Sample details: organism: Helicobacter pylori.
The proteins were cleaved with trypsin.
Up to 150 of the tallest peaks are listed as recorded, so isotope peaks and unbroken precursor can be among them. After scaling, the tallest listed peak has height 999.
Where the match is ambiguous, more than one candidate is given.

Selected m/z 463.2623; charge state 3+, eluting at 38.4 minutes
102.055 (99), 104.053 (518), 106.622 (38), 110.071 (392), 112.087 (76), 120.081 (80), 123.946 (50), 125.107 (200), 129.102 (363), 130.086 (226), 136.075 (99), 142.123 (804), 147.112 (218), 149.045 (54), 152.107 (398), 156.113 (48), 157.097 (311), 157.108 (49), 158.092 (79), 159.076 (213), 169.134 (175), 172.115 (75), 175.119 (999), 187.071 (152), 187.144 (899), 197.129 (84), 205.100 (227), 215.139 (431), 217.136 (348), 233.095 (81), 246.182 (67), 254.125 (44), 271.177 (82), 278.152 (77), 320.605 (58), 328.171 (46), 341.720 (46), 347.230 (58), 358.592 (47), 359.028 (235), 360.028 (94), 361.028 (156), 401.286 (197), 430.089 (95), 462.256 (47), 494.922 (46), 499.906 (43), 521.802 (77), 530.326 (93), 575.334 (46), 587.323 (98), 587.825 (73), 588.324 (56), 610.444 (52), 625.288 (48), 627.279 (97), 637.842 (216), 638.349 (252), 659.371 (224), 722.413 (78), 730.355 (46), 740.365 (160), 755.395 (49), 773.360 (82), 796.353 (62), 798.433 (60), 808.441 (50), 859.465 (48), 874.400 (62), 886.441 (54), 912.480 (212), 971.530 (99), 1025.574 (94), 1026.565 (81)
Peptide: LTMLNREELLR
Certainty: low, 50%
Also possible: LTMINREELLR (low, 50%)
Mass alone cannot separate the I and L versions.
What each peak is (first sequence):
imm. E: 102.055
imm. M: 104.053
imm. R-17: 112.087
y1-18: 157.108
y1-17: 158.092
y1: 175.119
a2: 187.144
b2-18: 197.129
b2: 215.139
y2-17: 271.177
b3-18: 328.171
y3: 401.286
y8(2+): 521.802
y4: 530.326
y9(2+): 587.323
y9(2+) isotope: 587.825
y9(2+) 2nd isotope: 588.324
y10(2+): 637.842
y10(2+) isotope: 638.349
y5: 659.371
y7-17: 912.480
y8-17: 1025.574
Likely also present: KSEGDNEDLHFLDTVK [z=4] - y1 147.112, y2 246.182, y3 347.230, y4 462.256, y5 575.334, y7 859.465